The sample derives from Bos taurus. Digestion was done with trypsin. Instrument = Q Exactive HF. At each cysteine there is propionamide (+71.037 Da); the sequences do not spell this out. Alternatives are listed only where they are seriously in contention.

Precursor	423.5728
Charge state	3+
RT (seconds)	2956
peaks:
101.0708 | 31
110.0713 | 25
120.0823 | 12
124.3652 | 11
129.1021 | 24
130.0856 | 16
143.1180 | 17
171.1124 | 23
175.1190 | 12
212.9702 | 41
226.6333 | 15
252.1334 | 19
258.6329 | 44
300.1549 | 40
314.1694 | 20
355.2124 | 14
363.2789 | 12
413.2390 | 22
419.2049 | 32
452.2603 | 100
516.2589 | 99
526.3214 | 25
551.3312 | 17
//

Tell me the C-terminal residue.
Residue: arginine (R).

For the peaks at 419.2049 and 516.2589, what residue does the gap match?
Delta = 97.0540; match: proline (P) (residue mass 97.0528).

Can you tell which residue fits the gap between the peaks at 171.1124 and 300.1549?
A difference of 129.0425 is observed; it matches glutamate (E), residue mass 129.0426.

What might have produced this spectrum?
VAEILQVPPM(ox)R
Confidence in the match: 99%

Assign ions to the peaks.
175.1190 (y1) | 419.2049 (y3) | 516.2589 (y4) | 258.6329 (y4 2+) | 171.1124 (b2) | 300.1549 (b3) | 413.2390 (b4) | 526.3214 (b5) | 452.2603 (y4-CH4SO) | 226.6333 (y4-CH4SO 2+) | 551.3312 (y5-CH4SO) | 143.1180 (a2) | 314.1694 (int. AEI) | 101.0708 (imm(Q))

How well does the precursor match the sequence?
The m/z calculates to 423.5726, so the error is +0.6 ppm.

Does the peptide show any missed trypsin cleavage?
Missed sites: 0.

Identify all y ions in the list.
y1, y3 and y4.

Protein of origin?
NADH dehydrogenase [ubiquinone] flavoprotein 2, mitochondrial (NDUFV2, P04394), residues 101 to 111; the same sequence is also encoded elsewhere (other genes: 1).